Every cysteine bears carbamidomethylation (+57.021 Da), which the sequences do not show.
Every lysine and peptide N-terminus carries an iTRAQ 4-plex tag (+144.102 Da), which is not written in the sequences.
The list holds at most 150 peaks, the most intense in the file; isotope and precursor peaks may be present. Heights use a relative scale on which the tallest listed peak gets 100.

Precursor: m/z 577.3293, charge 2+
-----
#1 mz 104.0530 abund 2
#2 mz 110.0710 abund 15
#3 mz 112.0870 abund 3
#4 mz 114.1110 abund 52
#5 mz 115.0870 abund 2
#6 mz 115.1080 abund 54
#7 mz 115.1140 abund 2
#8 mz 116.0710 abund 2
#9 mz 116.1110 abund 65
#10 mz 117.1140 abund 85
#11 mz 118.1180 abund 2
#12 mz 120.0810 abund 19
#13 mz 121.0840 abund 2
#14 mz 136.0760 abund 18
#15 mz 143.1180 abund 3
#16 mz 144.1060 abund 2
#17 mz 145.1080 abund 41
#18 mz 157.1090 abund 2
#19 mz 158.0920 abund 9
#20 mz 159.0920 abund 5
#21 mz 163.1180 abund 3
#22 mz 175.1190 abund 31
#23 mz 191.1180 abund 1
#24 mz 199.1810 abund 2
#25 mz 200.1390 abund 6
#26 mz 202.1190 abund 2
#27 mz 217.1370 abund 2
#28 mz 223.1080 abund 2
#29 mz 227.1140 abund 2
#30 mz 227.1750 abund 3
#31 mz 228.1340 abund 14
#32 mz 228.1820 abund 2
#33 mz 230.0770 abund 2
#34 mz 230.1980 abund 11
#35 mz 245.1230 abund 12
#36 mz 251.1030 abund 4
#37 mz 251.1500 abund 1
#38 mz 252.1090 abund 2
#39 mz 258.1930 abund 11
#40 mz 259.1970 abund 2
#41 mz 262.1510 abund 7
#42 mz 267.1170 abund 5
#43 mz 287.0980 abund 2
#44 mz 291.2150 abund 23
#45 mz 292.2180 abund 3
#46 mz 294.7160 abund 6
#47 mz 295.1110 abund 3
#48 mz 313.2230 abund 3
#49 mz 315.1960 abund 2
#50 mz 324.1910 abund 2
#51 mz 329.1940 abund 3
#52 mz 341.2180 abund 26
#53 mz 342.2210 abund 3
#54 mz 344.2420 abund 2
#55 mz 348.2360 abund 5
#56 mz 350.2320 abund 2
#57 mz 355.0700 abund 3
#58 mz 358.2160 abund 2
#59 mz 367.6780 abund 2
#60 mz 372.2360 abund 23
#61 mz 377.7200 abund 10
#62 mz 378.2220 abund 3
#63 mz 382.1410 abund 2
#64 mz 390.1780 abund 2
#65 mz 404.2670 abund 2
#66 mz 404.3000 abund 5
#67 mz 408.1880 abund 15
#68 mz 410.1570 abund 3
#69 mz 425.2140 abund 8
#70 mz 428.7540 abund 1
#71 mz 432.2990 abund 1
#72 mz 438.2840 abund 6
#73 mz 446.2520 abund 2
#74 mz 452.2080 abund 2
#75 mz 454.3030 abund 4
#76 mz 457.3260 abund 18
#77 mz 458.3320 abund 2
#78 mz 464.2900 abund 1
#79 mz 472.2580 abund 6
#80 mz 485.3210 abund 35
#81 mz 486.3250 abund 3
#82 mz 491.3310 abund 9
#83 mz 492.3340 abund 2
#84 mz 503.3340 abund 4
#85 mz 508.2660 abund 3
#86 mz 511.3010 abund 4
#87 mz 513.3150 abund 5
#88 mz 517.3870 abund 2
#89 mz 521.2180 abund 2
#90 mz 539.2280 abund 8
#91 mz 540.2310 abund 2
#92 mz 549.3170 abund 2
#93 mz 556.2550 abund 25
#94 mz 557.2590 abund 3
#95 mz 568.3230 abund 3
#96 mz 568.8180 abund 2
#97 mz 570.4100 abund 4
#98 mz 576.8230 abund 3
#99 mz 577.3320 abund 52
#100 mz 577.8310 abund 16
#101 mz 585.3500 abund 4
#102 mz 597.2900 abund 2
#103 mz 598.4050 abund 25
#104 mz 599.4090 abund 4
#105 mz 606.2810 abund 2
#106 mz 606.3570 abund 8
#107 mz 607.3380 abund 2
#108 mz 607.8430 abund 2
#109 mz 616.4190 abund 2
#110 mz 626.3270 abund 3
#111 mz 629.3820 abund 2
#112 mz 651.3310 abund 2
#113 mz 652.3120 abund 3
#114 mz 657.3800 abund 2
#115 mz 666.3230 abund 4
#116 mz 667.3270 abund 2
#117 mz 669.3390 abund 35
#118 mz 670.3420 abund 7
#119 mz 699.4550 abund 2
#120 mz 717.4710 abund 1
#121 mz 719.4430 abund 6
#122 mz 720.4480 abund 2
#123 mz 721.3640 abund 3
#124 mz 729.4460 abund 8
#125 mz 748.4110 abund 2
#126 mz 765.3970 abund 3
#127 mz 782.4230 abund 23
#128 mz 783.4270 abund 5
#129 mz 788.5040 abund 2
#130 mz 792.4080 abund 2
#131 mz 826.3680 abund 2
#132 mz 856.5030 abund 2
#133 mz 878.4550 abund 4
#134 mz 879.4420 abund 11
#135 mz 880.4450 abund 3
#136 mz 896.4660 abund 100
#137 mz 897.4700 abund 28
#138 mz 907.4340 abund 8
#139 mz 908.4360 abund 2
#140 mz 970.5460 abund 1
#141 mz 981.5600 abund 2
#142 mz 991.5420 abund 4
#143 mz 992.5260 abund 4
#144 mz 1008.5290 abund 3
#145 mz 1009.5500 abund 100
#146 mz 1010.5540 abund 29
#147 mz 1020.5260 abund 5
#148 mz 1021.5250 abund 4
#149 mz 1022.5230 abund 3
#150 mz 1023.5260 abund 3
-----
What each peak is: y1 +R 175.1190, y2 +S 262.1510, y3 +Y 425.2140, y4 +M 556.2550, y5 +L 669.3390, y6 +L 782.4230, y7 +N 896.4660, b1 +I 258.1930, b2 +N 372.2360, b3 +L 485.3210, b4 +L 598.4050, b5 +M 729.4460, y1-H2O 157.1090, y1-NH3 158.0920, y2-NH3 245.1230, y3-NH3 408.1880, y4-NH3 539.2280, y5-H2O 651.3310, y5-NH3 652.3120, y6-NH3 765.3970, y7-H2O 878.4550, y7-NH3 879.4420, a1 230.1980, a2 344.2420, a3 457.3260, a4 570.4100, p-H2O 2+ 568.3230, p 2+ 577.3320, LL-CO internal 199.1810, NL-CO internal 200.1390, YS-CO internal 223.1080, LL internal 227.1750, NL internal 228.1340, YS internal 251.1030, MY-CO internal 267.1170, MY internal 295.1110, NLL internal 341.2180, LLM internal 358.2160, MYS internal 382.1410, NLLM internal 472.2580, M immonium 104.0530, R-NH3 immonium 112.0870, Y immonium 136.0760, tag ion 145.1080, reporter 114.1110, reporter 115.1080, reporter 115.1140, reporter 116.1110, reporter 117.1140, reporter M+1 118.1180, b1 M+1 259.1970, NLL internal M+1 342.2210, a3 M+1 458.3320, b3 M+1 486.3250, y4-NH3 M+1 540.2310, y4 M+1 557.2590, p 2+ M+1 577.8310, b4 M+1 599.4090, y5 M+1 670.3420, y6 M+1 783.4270, y7-NH3 M+1 880.4450, y7 M+1 897.4700
Candidate sequences:
- INLLMYSR (confidence 0.99)
Precursor mass error: -0.6 ppm
Backbone bonds with an ion: 7 of 7
Residues whose order the peaks leave open: none

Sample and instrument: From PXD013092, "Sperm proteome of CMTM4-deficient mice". The sample was taken from Mus musculus. Sample details: material: sperm; itraq mix: Cmtm4 knockout and wild type. The protease used was trypsin. Data acquired on Q Exactive.